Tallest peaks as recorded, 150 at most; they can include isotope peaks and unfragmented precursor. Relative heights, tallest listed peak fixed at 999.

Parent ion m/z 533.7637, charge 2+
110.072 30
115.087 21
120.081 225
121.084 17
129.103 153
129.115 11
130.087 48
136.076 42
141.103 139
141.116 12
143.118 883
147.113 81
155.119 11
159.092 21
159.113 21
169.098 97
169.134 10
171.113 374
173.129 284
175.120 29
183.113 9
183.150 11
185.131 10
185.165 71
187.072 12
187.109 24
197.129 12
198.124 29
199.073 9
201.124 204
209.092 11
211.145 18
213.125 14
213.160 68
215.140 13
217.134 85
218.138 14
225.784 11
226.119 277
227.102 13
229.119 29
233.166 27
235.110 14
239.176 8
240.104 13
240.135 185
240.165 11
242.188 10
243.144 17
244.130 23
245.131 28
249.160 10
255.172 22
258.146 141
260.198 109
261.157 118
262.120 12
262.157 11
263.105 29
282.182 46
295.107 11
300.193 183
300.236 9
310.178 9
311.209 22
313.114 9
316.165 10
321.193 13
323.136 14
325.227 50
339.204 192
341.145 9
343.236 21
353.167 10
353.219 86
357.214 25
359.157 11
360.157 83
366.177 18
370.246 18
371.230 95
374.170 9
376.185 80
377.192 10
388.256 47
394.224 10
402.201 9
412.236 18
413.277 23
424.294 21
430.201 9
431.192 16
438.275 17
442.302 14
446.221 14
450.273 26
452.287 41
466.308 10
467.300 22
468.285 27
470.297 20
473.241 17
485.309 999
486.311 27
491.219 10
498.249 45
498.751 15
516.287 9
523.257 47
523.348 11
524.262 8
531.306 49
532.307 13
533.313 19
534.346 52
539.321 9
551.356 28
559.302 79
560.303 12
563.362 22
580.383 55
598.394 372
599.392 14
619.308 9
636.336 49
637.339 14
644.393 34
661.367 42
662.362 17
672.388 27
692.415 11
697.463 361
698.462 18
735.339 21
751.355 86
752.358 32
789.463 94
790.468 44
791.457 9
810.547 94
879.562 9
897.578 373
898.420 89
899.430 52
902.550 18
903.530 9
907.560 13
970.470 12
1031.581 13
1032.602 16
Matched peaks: Imm-F (120.081), Imm-F iso1 (121.084), y1-H2O (129.103), y1-NH3 (130.087), a2 (141.103), y1 (147.113), b2 (169.098), y2-H2O (243.144), y2-NH3 (244.130), y2 (261.157), b3 (316.165), y3-NH3 (359.157), y3 (376.185), y3 iso1 (377.192), b4 (431.192), y8++ (498.249), y8++ iso1 (498.751), y4 (523.257), y4 iso1 (524.262), y5-NH3 (619.308), y5 (636.336), y5 iso1 (637.339), y6 (751.355), y6 iso1 (752.358), y7 (898.420), y7 iso1 (899.430)
Suggested sequence: APFDLFDNK
Match probability: 0.90
Mods: none | Calculated mass: 1065.5131 Da | Error: -0.2 ppm | Matched intensity: 16% | Bonds covered: 8 of 8 | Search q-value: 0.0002
Another precursor seems to contribute: AVSLVLPQLK, 2+, precursor 534.34. Ions: b2 (171.113), b3 (258.146), y2 (260.198), b4 (371.230), y3 (388.256), b5 (470.297), y4 (485.309), y5 (598.394), y6 (697.463), y7 (810.547), y8 (897.578)

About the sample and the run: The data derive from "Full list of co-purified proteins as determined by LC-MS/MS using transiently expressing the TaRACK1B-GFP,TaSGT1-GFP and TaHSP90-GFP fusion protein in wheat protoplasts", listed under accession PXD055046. The material is from Triticum aestivum. Sample details: material: protoplasts; genotype: transient expression of TaSGT1-GFP; treatment: bait TaSGT1-GFP; time: 16 h after transfection; extract: immunoprecipitation eluate. The enzyme used for digestion was trypsin. Fragmentation: HCD.